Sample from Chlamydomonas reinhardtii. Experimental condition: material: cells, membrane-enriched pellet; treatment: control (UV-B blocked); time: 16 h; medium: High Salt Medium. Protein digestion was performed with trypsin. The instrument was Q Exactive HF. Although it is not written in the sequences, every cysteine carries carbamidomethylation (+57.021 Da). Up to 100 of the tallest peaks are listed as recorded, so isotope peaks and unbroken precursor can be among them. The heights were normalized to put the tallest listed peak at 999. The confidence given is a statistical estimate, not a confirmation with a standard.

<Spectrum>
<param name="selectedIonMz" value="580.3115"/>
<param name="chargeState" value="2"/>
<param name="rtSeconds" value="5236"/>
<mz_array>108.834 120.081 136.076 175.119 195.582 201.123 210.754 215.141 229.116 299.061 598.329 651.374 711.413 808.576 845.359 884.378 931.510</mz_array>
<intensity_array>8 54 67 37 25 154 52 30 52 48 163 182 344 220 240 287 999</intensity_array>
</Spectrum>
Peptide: DLGYLYLFR
Estimated probability: 99%
Calculated mass: 1158.6073 Da
Precursor error: +0.9 ppm
Backbone bonds with an ion: 4 of 8
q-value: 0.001
Protein match: Ubiquitin carboxyl-terminal hydrolase (CHLRE_02g080350v5, A0A2K3E0J5)
Protein positions: 931-939
Species: Chlamydomonas reinhardtii
Matched peaks:
- imm F, 120.08
- imm Y, 136.08
- y1, 175.12
- a2, 201.12
- b2, 229.12
- y4, 598.33
- y5, 711.41